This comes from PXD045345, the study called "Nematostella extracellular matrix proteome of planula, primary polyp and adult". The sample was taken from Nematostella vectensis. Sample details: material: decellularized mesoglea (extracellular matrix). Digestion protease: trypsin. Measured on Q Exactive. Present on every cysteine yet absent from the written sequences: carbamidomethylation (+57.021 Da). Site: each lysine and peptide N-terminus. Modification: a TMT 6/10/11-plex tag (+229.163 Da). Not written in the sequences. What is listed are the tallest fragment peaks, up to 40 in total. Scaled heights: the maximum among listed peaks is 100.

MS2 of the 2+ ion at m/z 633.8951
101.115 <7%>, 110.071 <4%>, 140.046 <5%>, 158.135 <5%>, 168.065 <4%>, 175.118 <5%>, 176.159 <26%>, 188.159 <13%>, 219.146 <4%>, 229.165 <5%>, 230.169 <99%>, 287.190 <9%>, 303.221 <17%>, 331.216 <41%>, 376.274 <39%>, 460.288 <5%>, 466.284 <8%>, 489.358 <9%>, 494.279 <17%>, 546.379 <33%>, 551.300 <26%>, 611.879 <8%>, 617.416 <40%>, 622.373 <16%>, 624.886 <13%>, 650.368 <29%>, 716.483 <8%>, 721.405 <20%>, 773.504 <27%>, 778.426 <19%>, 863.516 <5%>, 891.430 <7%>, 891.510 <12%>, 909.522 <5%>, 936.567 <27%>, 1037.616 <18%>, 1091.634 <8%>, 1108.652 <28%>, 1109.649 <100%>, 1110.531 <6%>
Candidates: {"TYGVAGLK": "99%"}
Calculated mass: 1265.7749 Da
Error: +0.6 ppm
Organism: Nematostella vectensis
Stretches of unproven order: none
Peak assignments:
230.169: intact tag
303.221: a1
331.216: b1
376.274: y1
466.284: a2
489.358: y2
494.279: b2
546.379: y3
551.300: b3
617.416: y4
622.373: a4
624.886: prec-H2O²⁺
650.368: b4
716.483: y5
721.405: b5
773.504: y6
778.426: b6
863.516: a7
891.510: b7
936.567: y7